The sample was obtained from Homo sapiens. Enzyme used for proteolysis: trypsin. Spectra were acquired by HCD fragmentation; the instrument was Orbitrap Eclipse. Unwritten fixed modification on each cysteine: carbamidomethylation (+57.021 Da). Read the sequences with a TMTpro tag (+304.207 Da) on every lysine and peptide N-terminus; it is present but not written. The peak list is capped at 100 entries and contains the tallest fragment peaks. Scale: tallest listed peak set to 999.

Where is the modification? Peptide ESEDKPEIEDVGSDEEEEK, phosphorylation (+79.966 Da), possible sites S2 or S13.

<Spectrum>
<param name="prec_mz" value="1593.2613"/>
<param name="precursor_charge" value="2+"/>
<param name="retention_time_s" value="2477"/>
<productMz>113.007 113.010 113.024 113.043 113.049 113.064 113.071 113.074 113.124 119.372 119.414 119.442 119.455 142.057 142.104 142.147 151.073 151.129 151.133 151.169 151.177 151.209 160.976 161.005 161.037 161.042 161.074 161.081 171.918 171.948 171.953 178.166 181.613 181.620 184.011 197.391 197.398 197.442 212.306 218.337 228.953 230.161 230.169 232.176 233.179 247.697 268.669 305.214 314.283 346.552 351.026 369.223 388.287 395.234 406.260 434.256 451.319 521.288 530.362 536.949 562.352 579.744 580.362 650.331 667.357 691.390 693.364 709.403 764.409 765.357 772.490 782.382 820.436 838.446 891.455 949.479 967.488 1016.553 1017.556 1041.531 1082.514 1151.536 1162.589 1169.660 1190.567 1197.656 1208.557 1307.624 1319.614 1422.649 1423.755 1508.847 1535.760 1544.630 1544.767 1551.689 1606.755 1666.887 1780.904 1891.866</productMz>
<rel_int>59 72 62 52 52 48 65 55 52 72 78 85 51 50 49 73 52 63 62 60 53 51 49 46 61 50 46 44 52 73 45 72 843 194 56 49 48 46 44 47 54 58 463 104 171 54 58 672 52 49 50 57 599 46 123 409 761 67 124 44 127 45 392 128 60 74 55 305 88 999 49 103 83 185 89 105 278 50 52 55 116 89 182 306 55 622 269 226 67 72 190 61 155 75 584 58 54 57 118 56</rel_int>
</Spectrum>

Take b4 at 765.357, b5 at 1197.656 and b7 at 1423.755: this evidence fits S13 and not S2. The site of modification is S13; the peptide is ESEDKPEIEDVGS[+79.9663]DEEEEK.

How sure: 99%
Identified fragments: tag ion = 305.21 | a1 = 406.26 | b1 = 434.26 | y1 = 451.32 | b2 = 521.29 | internal-KP = 530.36 | y2-H2O = 562.35 | y2 = 580.36 | b3 = 650.33 | y3-H2O = 691.39 | y3 = 709.40 | internal-SEDK = 764.41 | b4 = 765.36 | internal-KPEI = 772.49 | y4-H2O = 820.44 | y4 = 838.45 | y5-H2O = 949.48 | y5 = 967.49 | y6 = 1082.51 | y7-H3PO4 = 1151.54 | a5 = 1169.66 | b5 = 1197.66 | y8-H3PO4 = 1208.56 | y9-H3PO4 = 1307.62 | y10-H3PO4 = 1422.65 | b7 = 1423.76 | y11-H3PO4 = 1551.69 | b10 = 1780.90